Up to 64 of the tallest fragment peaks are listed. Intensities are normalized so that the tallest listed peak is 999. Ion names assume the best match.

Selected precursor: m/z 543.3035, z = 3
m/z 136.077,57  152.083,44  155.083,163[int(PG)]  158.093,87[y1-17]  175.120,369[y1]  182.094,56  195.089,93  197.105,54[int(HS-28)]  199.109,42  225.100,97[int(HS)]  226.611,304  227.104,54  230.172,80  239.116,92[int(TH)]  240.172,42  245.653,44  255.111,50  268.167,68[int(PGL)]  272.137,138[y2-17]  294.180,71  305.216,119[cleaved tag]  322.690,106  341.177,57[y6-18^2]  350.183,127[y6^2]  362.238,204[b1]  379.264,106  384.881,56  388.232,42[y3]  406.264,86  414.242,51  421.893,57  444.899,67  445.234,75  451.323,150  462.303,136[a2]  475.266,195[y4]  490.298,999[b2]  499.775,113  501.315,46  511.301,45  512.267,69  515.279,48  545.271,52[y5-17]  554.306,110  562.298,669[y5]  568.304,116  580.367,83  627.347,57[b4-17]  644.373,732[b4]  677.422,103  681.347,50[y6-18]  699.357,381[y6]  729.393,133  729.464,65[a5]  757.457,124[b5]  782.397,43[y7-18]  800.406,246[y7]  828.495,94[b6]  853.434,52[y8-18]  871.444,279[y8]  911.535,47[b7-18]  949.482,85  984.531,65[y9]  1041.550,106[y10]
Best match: [TMTpro]-GQPGLATHSSVNR
ID confidence: 0.99
Modified residues: a TMTpro tag on the N-terminus | Calculated monoisotopic mass: 1626.8763 Da | Bonds covered: 11 of 12 | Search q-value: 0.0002 | Neutral mass: 1626.889 Da | Order taken from the database: V11-N12

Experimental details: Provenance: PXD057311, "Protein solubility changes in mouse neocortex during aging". Source species: Mus musculus. Recorded for this sample: run type: fraction series; material: neocortex; fraction: basic pH fraction 54. The proteins underwent trypsin digestion. Instrument: Orbitrap Exploris 480; fragmentation: HCD.